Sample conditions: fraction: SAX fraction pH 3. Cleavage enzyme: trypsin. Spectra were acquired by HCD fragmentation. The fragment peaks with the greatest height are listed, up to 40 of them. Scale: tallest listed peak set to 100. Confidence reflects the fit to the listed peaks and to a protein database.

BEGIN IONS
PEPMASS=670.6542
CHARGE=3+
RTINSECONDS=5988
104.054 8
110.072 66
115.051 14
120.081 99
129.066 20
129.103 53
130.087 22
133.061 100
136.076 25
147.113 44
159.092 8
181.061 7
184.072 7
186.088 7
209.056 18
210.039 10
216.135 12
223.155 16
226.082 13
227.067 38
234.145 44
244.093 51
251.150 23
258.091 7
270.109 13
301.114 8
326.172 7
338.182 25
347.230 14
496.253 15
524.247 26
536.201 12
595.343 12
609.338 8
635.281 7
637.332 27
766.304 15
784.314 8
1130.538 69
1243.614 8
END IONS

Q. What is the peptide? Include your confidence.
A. DQGETVHLPC[Carbamidomethyl]MFTFISK
Confidence: 99%

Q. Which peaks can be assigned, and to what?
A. Imm-F 120.081 | y9+ 1130.538 | Imm-H 110.072 | y1-H2O+ 129.103 | b2+ 244.093 | y1+ 147.113 | y2+ 234.145 | b2-NH3+ 227.067 | internal TVH 338.182 | internal HL 251.150 | y1-NH3+ 130.087 | internal HL-CO 223.155 | y3+ 347.230 | b2-H2O+ 226.082 | y5+ 595.343 | y2-H2O+ 216.135 | internal PC[Carbamidomethyl]MF 536.201 | b3+ 301.114 | internal PC[Carbamidomethyl]MFTF 784.314 | Imm-M 104.054 | y10+ 1243.614 | internal QG 186.088 | internal PC[Carbamidomethyl] 258.091

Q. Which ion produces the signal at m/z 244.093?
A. mz=244.093; ion=b2+; description=the first 2 residues (DQ), charge 1+

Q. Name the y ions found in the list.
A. y1, y2, y3, y5, y9 and y10.

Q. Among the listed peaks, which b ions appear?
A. b2 and b3.

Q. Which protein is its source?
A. CAR-like soluble protein (Gm1123, Q1RME4), residues 157 to 173.